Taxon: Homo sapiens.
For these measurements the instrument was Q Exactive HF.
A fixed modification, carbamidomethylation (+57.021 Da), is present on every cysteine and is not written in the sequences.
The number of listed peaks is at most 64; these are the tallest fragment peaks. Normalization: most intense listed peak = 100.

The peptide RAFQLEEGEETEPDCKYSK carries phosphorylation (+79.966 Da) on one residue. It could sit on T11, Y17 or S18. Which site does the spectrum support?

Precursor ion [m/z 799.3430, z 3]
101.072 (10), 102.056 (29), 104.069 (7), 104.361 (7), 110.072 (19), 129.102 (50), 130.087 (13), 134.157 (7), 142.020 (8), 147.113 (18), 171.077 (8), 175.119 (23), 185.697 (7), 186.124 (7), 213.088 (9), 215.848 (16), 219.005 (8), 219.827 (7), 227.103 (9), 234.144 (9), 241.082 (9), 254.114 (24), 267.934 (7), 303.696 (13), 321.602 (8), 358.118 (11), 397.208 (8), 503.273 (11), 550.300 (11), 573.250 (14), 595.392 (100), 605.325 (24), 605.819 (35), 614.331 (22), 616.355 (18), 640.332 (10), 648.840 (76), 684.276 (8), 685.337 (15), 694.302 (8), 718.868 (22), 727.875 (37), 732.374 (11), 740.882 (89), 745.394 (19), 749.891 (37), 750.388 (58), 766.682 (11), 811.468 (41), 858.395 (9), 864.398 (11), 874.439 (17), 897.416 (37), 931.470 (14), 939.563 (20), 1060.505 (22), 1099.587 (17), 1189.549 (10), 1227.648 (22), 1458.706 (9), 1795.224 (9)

The modification is placed on T11, which gives RAFQLEEGEET[Phospho]EPDCKYSK. Judged by y3 at 397.208, y5 at 685.337 and y7 at 897.416, the fit is to T11 and not to Y17. Judged by y2 at 234.144, y5 at 685.337 and y7 at 897.416, the fit is to T11 and not to S18.

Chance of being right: 99%
Assignments: 147.113 = y1; 234.144 = y2; 397.208 = y3; 685.337 = y5; 897.416 = y7; 503.273 = b4; 616.355 = b5; 745.394 = b6; 874.439 = b7; 931.470 = b8; 1060.505 = b9; 1189.549 = b10; 129.102 = y1-H2O; 130.087 = y1-NH3; 766.682 = precursor-H3PO4 3+; 101.072 = Imm-Q; 102.056 = Imm-E